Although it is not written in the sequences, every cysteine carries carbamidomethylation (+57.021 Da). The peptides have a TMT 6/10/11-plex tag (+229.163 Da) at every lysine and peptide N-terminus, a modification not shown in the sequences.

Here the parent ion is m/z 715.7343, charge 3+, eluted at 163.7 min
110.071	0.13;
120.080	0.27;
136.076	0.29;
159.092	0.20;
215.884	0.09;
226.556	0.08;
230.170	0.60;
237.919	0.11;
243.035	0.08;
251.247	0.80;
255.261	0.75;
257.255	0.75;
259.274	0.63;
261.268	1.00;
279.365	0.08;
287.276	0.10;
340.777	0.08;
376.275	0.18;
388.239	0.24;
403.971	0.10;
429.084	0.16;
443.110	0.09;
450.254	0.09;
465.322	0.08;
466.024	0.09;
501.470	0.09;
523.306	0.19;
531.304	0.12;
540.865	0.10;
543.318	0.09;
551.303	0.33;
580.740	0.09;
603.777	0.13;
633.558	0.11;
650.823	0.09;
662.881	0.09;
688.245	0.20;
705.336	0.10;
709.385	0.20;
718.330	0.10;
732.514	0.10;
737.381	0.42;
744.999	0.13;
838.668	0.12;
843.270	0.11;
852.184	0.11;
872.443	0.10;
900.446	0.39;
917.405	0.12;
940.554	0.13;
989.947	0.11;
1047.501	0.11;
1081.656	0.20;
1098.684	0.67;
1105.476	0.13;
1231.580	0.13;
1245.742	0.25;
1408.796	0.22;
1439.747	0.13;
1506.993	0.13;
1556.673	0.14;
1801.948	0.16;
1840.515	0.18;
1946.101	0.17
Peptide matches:
1) GTYWYFPGVAELRK 90%
Chemical formula: C98[13C]8H155N21[15N]2O24 | Precursor mass error: -0.6 ppm | Backbone bonds with an ion: 6 of 13 | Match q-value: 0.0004 | Source protein: Dyp-type peroxidase C-terminal domain-containing protein (MGAL_10B038734, A0A8B6GYJ9) | Protein positions: 370-383 | Protein's organism: Mytilus galloprovincialis | Order taken from the database: G1-T2, P7-R13
Peaks accounted for:
| m/z | ion |
|---|---|
| 120.080 | imm. F |
| 136.076 | imm. Y |
| 159.092 | imm. W |
| 230.170 | whole tag |
| 376.275 | y1 |
| 388.239 | b2 |
| 523.306 | a3 |
| 551.303 | b3 |
| 709.385 | a4 |
| 737.381 | b4 |
| 872.443 | a5 |
| 900.446 | b5 |
| 1047.501 | b6 |
| 1081.656 | y8-17 |
| 1098.684 | y8 |
| 1245.742 | y9 |
| 1408.796 | y10 |

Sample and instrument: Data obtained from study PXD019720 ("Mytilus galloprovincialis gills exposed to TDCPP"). Sample from Mytilus galloprovincialis. Recorded for this sample: run type: fraction series; material: gills; mixed conditions: control, solvent control (acetone) and TDCPP 10 µg/L at 7 and 28 days; extract: high pH reversed-phase peptide fraction; fraction: fraction 8. Digestion was done with trypsin. Recorded on LTQ Orbitrap Elite.